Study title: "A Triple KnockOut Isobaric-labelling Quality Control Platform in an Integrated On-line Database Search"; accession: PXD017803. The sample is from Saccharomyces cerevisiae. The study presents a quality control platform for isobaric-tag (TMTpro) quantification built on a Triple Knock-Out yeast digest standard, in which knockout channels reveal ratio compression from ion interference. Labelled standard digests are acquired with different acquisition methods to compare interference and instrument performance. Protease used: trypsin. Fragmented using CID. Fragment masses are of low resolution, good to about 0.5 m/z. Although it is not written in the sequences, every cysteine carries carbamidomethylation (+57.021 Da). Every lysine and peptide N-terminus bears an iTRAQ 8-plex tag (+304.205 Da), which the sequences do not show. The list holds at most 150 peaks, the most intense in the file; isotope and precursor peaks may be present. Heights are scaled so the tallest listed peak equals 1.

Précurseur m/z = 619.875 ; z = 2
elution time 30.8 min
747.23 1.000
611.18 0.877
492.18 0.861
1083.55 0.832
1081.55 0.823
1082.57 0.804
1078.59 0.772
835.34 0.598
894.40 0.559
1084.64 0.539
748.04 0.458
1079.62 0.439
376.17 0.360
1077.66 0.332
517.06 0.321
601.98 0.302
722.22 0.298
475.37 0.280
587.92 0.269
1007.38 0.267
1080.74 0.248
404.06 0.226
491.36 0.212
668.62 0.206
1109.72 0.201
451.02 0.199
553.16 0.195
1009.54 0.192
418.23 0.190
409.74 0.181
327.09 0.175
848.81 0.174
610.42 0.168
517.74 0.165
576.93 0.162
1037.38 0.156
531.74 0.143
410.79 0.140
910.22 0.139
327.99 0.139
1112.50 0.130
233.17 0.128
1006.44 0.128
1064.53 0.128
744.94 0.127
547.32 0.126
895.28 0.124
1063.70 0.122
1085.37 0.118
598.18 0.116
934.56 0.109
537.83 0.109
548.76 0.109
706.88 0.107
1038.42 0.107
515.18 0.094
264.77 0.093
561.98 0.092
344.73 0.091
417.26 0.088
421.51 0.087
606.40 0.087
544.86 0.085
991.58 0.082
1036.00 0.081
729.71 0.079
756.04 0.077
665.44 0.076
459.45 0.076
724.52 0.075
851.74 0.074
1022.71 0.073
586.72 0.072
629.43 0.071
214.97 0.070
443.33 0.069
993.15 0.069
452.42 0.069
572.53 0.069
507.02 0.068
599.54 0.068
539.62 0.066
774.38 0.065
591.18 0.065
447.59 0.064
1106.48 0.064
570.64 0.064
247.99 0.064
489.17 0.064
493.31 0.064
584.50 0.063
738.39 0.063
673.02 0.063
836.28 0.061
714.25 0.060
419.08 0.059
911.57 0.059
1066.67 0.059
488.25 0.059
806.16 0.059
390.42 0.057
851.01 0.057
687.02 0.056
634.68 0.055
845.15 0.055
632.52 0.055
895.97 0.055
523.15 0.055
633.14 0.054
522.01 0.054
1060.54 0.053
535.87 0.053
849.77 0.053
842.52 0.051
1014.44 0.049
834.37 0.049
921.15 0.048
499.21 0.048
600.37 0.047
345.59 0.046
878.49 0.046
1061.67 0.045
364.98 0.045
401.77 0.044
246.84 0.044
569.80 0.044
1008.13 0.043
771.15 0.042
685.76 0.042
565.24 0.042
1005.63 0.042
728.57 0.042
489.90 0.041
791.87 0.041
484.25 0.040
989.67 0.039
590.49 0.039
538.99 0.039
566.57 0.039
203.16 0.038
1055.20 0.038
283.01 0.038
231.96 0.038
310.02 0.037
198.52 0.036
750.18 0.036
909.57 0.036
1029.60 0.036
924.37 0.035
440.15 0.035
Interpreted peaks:
- 231.96: y2 +GR
- 492.18: y4 +FL
- 722.22: y6 +TE
- 835.34: y7 +I
- 418.23: y7 2+
- 404.06: b1 +V
- 517.06: b2 +I
- 747.23: b4 +TE
- 894.40: b5 +F
- 1007.38: b6 +L
- 1064.53: b7 +G
- 214.97: y2-NH3
- 327.09: y3-H2O
- 499.21: b2-H2O
- 376.17: a1
- 489.17: a2
- 611.18: precursor-H2O 2+
- 493.31: y4 isotope
- 748.04: b4 isotope
- 836.28: y7 isotope
- 895.28: b5 isotope
Best match: VITEFLGR
How sure: 95%
Could also be: -
Modifications: only the fixed ones; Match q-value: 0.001; Protein match: E3 ubiquitin-protein ligase PEP5 (PEP5, P12868); Protein's organism: Saccharomyces cerevisiae; Order not shown by the fragments: T3-E4